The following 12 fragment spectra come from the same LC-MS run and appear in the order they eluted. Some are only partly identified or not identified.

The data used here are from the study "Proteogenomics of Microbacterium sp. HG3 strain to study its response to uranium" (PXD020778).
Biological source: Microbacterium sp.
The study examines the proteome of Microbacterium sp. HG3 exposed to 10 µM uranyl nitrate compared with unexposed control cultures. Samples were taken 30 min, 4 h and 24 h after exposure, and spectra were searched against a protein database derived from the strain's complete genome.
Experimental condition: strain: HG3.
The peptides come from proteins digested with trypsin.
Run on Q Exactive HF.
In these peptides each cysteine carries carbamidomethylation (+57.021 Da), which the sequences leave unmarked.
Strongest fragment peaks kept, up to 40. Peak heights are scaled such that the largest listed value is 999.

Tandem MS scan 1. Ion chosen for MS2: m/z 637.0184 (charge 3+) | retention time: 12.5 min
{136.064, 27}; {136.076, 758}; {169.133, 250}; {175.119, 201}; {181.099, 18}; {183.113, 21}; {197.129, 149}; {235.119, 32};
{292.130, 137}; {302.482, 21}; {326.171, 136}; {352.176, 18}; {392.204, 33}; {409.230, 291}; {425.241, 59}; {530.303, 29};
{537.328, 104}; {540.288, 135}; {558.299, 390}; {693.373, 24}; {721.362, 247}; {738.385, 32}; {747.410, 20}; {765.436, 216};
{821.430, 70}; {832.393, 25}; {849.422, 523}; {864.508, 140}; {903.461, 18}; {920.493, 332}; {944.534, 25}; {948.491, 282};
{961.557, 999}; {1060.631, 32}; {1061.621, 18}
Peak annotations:
  175.119 y_1
  409.230 y_3
  537.328 y_4
  765.436 y_6
  864.508 y_7
  961.557 y_8
  1060.631 y_9
  558.299 b_6
  721.362 b_7
  849.422 b_8
  948.491 b_9
  392.204 y_3-17
  944.534 y_8-17
  540.288 b_6-18
  352.176 b_7-18^2
  832.393 b_8-17
  530.303 a_6
  693.373 a_7
  821.430 a_8
  920.493 a_9
  169.133 int(VP-28)
  197.129 int(VP)
  235.119 int(PH)
  292.130 int(YQ)
  326.171 int(PVE)
  425.241 int(VPVE)
  136.076 imm(Y)
Assignment: RVGGSTYQVPVEVKPHR 0.99
Molecular formula: C84H137N27O24
Backbone bonds with an ion: 9 of 16
Precursor neutral mass: 1908.033 Da

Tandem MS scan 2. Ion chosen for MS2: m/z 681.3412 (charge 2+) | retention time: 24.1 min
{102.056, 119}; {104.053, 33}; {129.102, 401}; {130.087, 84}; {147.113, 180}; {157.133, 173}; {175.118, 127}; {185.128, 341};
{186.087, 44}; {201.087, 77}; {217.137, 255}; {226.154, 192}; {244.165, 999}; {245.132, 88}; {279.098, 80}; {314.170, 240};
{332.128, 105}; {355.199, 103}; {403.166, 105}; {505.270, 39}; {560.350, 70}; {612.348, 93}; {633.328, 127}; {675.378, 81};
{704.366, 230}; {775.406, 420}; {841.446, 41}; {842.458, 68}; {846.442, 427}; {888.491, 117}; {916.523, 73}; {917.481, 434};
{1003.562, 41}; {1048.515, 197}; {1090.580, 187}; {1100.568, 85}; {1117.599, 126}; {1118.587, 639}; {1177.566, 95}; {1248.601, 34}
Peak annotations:
  175.118 y_1
  505.270 y_5
  633.328 y_6
  704.366 y_7
  775.406 y_8
  846.442 y_9
  917.481 y_10
  1048.515 y_11
  1177.566 y_12
  1248.601 y_13
  185.128 b_2
  314.170 b_3
  157.133 a_2
  332.128 int(AEM)
  403.166 int(AEMA)
  102.056 imm(E)
  104.053 imm(M)
Assignment: IAEMAAAAQTAGTR 0.90
Molecular formula: C55H96N18O20S
Backbone bonds with an ion: 10 of 13
Precursor neutral mass: 1360.668 Da

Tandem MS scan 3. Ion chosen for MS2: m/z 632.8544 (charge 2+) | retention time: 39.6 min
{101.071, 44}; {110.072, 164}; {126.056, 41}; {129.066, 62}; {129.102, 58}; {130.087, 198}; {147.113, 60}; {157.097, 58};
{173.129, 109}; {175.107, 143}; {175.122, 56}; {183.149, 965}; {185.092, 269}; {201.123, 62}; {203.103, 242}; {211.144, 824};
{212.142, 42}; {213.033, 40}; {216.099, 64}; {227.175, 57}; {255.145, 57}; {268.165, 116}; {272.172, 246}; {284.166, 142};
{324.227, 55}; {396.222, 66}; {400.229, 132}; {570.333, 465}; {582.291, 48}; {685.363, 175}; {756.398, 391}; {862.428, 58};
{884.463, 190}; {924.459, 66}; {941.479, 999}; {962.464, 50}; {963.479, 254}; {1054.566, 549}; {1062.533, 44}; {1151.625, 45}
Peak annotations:
  175.122 y_1
  272.172 y_2
  400.229 y_3
  570.333 y_5
  685.363 y_6
  756.398 y_7
  884.463 y_8
  941.479 y_9
  1054.566 y_10
  1151.625 y_11
  211.144 b_2
  324.227 b_3
  255.145 y_2-17
  924.459 y_9-17
  183.149 a_2
  268.165 int(PLG)
  396.222 int(PLGQ)
  582.291 int(PLGQAD)
  101.071 imm(Q)
Assignment: LPLGQADGIQPR 0.99
Molecular formula: C55H93N17O17
Backbone bonds with an ion: 10 of 11
Precursor neutral mass: 1263.694 Da

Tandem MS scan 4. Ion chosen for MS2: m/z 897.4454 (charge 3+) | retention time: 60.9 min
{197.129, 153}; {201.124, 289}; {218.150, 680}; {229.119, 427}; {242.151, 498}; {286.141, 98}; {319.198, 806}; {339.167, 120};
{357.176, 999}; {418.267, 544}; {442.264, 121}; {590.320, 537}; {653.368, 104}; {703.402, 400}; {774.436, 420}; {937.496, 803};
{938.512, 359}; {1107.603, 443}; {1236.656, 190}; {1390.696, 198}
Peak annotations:
  218.150 y_2
  319.198 y_3
  418.267 y_4
  590.320 y_6
  703.402 y_7
  774.436 y_8
  937.496 y_9
  1107.603 y_11
  1236.656 y_12
  242.151 b_3
  357.176 b_4
  201.124 y_2-17
  339.167 b_4-18
  229.119 int(ID)
  286.141 int(VEG)
Assignment: GAIDIDDHM(ox)RTNVEGIYAIGDVTAK 0.90
Molecular formula: C114H184N32O41S
Backbone bonds with an ion: 11 of 24
Precursor neutral mass: 2689.314 Da

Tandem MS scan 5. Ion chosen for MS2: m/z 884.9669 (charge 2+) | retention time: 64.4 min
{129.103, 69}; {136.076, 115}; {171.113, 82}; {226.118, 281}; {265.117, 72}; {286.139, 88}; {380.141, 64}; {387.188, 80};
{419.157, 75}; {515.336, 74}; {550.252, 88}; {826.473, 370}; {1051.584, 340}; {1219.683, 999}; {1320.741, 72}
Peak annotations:
  515.336 y_4
  826.473 y_7
  1051.584 y_9
  1219.683 y_11
  1320.741 y_12
  171.113 b_2
  286.139 b_3
  550.252 b_5
  226.118 int(PQ)
  265.117 int(YT)
  136.076 imm(Y)
Assignment: GLDYTPAPQPVDLQVR 0.90
Molecular formula: C79H125N21O25
Backbone bonds with an ion: 7 of 15
Precursor neutral mass: 1767.919 Da

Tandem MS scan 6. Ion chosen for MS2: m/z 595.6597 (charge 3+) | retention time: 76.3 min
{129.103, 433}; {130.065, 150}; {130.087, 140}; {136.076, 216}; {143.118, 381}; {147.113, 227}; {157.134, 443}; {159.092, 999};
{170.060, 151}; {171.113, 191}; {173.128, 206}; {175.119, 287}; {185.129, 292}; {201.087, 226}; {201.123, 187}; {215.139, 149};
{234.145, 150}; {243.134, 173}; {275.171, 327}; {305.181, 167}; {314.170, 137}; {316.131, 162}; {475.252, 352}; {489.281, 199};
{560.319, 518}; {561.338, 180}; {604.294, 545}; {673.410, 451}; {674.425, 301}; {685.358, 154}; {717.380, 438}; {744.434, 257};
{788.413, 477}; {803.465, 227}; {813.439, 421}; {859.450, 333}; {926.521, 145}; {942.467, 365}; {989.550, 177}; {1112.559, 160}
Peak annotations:
  175.119 y_1
  489.281 y_5
  560.319 y_6
  673.410 y_7
  744.434 y_8
  685.358 b_7
  942.467 b_10
  1112.559 b_12
  314.170 int(IAE)
Assignment: GRTADAIAEGVAIATAAAR 0.90
Molecular formula: C74H129N25O26
Backbone bonds with an ion: 7 of 18
Precursor neutral mass: 1783.957 Da

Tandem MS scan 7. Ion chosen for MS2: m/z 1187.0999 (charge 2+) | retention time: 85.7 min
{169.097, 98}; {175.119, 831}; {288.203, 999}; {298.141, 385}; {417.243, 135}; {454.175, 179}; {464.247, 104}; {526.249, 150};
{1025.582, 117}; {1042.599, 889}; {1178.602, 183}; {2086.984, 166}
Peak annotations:
  175.119 y_1
  288.203 y_2
  417.243 y_3
  1042.599 y_8
  1025.582 y_8-17
  464.247 b_5-18
  1178.602 precursor-17^2
  169.097 int(AP)
  298.141 int(PAE)
  526.249 int(PAELD)
Assignment: ELAPAELDTFEDQRLVEELR 0.60
Precursor neutral mass: 2372.185 Da

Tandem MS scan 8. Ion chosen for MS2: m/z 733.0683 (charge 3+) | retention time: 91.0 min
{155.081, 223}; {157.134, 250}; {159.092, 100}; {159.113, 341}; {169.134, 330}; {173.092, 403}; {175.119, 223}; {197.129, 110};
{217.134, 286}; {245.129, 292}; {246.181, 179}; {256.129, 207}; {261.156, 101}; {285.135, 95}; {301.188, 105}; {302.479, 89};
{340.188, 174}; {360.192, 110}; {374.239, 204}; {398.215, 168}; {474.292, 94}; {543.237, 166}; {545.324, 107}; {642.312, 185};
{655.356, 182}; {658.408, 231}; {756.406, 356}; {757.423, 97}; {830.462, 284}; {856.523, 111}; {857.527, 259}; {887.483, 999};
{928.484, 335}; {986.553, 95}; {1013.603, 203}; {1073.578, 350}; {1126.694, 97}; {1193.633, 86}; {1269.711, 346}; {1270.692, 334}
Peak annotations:
  246.181 y_2
  474.292 y_4
  545.324 y_5
  658.408 y_6
  830.462 y_8
  887.483 y_9
  986.553 y_10
  1073.578 y_11
  1269.711 y_13
  173.092 b_2
  928.484 b_9
  155.081 b_2-18
  256.129 b_3-18
  1193.633 b_12-18
  169.134 int(PV-28)
  197.129 int(PV)
  285.135 int(FH)
Assignment: ATTGSLFHLPVSVGGDLAEVVK 0.90
Molecular formula: C99H161N25O31
Backbone bonds with an ion: 10 of 21
Precursor neutral mass: 2196.183 Da

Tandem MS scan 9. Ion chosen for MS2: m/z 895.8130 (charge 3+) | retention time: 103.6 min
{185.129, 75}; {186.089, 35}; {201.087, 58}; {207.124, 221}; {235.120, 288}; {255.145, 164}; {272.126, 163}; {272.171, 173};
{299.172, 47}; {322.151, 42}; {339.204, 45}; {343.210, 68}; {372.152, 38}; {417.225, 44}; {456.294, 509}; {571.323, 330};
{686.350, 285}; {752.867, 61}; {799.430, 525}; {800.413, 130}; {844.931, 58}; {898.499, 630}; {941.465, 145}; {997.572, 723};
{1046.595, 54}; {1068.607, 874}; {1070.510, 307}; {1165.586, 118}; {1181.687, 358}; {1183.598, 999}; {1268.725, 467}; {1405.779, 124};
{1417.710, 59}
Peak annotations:
  272.171 y_2
  343.210 y_3
  456.294 y_4
  571.323 y_5
  686.350 y_6
  799.430 y_7
  898.499 y_8
  997.572 y_9
  1068.607 y_10
  1181.687 y_11
  1268.725 y_12
  1405.779 y_13
  201.087 b_2
  272.126 b_3
  941.465 b_9
  1070.510 b_10
  1183.598 b_11
  1417.710 b_13
  752.867 b_14^2
  844.931 b_16^2
  255.145 y_2-17
  1165.586 b_11-18
  800.413 b_15-18^2
  185.129 int(AL)
  207.124 int(PH-28)
  235.120 int(PH)
  322.151 int(PHS)
Assignment: EAALEGVRDELPHSIAVVIDDIAPR 0.99
Molecular formula: C117H193N33O39
Backbone bonds with an ion: 17 of 24
Precursor neutral mass: 2684.417 Da

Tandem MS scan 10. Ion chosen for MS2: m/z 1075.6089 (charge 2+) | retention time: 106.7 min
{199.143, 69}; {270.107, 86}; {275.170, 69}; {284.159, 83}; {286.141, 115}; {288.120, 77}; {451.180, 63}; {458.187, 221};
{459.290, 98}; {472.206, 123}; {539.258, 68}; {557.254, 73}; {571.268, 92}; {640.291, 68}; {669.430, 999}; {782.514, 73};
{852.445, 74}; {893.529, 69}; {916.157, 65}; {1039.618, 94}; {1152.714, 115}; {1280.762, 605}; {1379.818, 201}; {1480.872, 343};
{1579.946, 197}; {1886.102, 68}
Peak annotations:
  275.170 y_2
  459.290 y_4
  669.430 y_6
  782.514 y_7
  1039.618 y_9
  1152.714 y_10
  1280.762 y_12
  1379.818 y_13
  1480.872 y_14
  1579.946 y_15
  286.141 b_3
  472.206 b_5
  571.268 b_6
  852.445 b_9-18
  199.143 int(VV)
Assignment: IGDADVVTVGALEQIPLALQK 0.99
Molecular formula: C96H164N24O31
Backbone bonds with an ion: 12 of 20
Precursor neutral mass: 2149.203 Da

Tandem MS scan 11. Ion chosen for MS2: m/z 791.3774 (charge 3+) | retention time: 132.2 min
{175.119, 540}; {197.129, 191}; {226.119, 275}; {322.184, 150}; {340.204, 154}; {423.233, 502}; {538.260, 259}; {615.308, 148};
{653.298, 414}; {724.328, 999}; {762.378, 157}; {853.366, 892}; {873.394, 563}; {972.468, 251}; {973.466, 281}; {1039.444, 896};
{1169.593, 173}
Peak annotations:
  175.119 y_1
  322.184 y_2
  423.233 y_3
  538.260 y_4
  653.298 y_5
  724.328 y_6
  853.366 y_7
  1039.444 y_8
  615.308 b_5
  873.394 b_7
  972.468 b_8
  1169.593 b_10-17
  226.119 int(PQ)
  973.466 b_8 isotope
Assignment: FPQIEEEVLTFWEADDTFR 0.99
Molecular formula: C110H154N24O35
Backbone bonds with an ion: 11 of 18
Precursor neutral mass: 2371.110 Da

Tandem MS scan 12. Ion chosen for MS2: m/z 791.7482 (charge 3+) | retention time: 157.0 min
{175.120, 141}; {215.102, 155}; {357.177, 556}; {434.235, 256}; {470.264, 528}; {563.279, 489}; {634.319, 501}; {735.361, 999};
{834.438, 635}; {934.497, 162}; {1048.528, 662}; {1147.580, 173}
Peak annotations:
  175.120 y_1
  434.235 y_4
  563.279 y_5
  634.319 y_6
  735.361 y_7
  834.438 y_8
  1048.528 y_10
  1147.580 y_11
  357.177 b_3
  470.264 b_4
  215.102 int(VD)
Assignment: LENLIATIDGWVDVVTAEATSR 0.90
Molecular formula: C104H169N27O36
Backbone bonds with an ion: 10 of 21
Precursor neutral mass: 2372.223 Da